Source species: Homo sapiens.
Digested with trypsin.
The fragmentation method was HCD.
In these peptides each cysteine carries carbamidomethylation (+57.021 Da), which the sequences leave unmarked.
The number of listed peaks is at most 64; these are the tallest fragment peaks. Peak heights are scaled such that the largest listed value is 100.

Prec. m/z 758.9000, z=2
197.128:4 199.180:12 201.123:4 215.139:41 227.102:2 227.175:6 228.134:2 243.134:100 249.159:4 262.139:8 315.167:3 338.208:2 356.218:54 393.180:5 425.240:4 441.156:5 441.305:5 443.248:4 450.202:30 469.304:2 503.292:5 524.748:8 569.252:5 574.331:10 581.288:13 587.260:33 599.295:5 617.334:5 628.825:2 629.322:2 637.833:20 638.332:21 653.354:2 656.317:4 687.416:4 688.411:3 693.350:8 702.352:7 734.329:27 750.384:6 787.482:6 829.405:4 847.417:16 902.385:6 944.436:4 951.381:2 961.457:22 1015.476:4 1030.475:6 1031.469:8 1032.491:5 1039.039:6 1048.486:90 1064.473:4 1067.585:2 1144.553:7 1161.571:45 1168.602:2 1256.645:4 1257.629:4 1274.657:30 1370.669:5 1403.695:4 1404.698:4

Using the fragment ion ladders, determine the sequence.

Precursor m/z = 758.9000, charge = 2+, neutral mass = 1515.785 Da.

y ions read from the C-terminal end; the starting point is water plus a proton (19.018):
y2 262.139: +243.121 = a gap (could be D + K, or R + S, in either order)
y3 393.180: +131.041 = M
y4 450.202: +57.022 = G
y5 587.260: +137.058 = H
y6 734.329: +147.069 = F
y7 847.417: +113.088 = L/I
y8 961.457: +114.040 = N
y9 1048.486: +87.029 = S
y10 1161.571: +113.085 = L/I
y11 1274.657: +113.086 = L/I
y12 1403.695: +129.038 = a mass that would fit E
Last y ion to whole peptide (MH+): 113.10 = L/I

From a start of one proton (1.007), the b ions read from the N-terminal end:
b2 243.134: +242.127 = a gap (could be E + L/I, or K + N, in either order)
b3 356.218: +113.084 = L/I
b4 469.304: +113.086 = L/I
b? 1067.585: +598.281 = an unread stretch
b? 1370.669: +303.084 = an unread stretch
Spacing between the final b ion and MH+ minus water: 128.11 = K

Between the cleavages of b 1370.669 and y 262.139, by the precursor mass: 115.01 = D

Sequence with mass gaps: L[129.038 Da]LLSNLFHGMDK. Any L could be I.

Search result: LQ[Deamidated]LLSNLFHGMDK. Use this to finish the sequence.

129.038: Q[Deamidated], 129.043 by calculation
The whole peptide comes to 1515.776 Da, against 1515.785 measured.

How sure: confident, 99%
Annotation: int. LL-CO (199.180), int. LS (201.123), a2 (215.139), int. LL (227.175), int. NL (228.134), b2 (243.134), y2 (262.139), int. LSN (315.167), b3-H2O (338.208), b3 (356.218), y3 (393.180), int. HGMD (441.156), a4 (441.305), int. Q[Deamidated]LLS (443.248), y4 (450.202), b4 (469.304), y9^2+ (524.748), y5-H2O (569.252), y10^2+ (581.288), y5 (587.260), y11-H2O^2+ (628.825), y11-NH3^2+ (629.322), y11^2+ (637.833), y11^2+ isotope (638.332), b6-NH3 (653.354), y12-H2O^2+ (693.350), y12^2+ (702.352), y6 (734.329), p-NH3^2+ (750.384), y7-H2O (829.405), y7 (847.417), y8-NH3 (944.436), y8 (961.457), y9-H2O (1030.475), y9-NH3 (1031.469), y9 (1048.486), b9 (1067.585), y10-NH3 (1144.553), y10 (1161.571), y11-H2O (1256.645), y11-NH3 (1257.629), y11 (1274.657), b12 (1370.669), y12 (1403.695), y12 isotope (1404.698)